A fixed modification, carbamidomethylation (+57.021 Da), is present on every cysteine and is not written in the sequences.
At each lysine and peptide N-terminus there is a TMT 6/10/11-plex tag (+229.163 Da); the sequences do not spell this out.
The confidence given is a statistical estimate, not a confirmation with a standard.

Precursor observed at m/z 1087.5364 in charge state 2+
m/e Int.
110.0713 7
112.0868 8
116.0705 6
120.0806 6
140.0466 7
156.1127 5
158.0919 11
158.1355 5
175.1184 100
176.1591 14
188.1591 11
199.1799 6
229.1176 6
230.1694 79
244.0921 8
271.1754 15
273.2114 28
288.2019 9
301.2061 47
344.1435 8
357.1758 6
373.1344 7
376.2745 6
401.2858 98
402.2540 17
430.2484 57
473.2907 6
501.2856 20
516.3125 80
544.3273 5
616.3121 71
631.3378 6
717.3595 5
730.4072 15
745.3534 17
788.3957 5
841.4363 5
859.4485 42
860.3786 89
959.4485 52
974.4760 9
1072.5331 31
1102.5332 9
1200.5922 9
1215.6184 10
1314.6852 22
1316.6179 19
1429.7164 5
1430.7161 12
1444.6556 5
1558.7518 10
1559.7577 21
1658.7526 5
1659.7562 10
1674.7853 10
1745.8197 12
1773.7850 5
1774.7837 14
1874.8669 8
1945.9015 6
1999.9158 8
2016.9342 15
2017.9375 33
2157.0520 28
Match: AEADEDVIQDEVDDLLR [99%]
Formula: C88[13C]4H149N22[15N]O37 | Theoretical neutral mass: 2173.0589 Da | Error: -0.3 ppm | Share of listed intensity explained: 79% | Bond coverage: 16 of 16 | Source protein: Uncharacterized protein (NEMVEDRAFT_v1g221291, A7T2A8) | Protein positions: 121-137 | Stretches of unproven order: none
Fragment matches: y1 = 175.1184; y2 = 288.2019; y3 = 401.2858; y4 = 516.3125; y5 = 631.3378; y6 = 730.4072; y7 = 859.4485; y8 = 974.4760; y9 = 1102.5332; y10 = 1215.6184; y11 = 1314.6852; y12 = 1429.7164; y13 = 1558.7518; b1 = 301.2061; b2 = 430.2484; b3 = 501.2856; b4 = 616.3121; b5 = 745.3534; b6 = 860.3786; b7 = 959.4485; b8 = 1072.5331; b9 = 1200.5922; b11 = 1444.6556; b13 = 1658.7526; b14 = 1773.7850; y1-NH3 = 158.0919; y2-NH3 = 271.1754; y7-H2O = 841.4363; a1 = 273.2114; a2 = 402.2540; a3 = 473.2907; a5 = 717.3595; internal-EV = 229.1176; internal-QD = 244.0921; internal-EDV = 344.1435; internal-IQD = 357.1758; internal-QDE = 373.1344; R-NH3 immonium = 112.0868; cleaved tag = 230.1694

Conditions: Sampled organism(s): Nematostella vectensis. Conditions of this sample: material: decellularized mesoglea (extracellular matrix). Cleaved with trypsin. These spectra were measured on Q Exactive.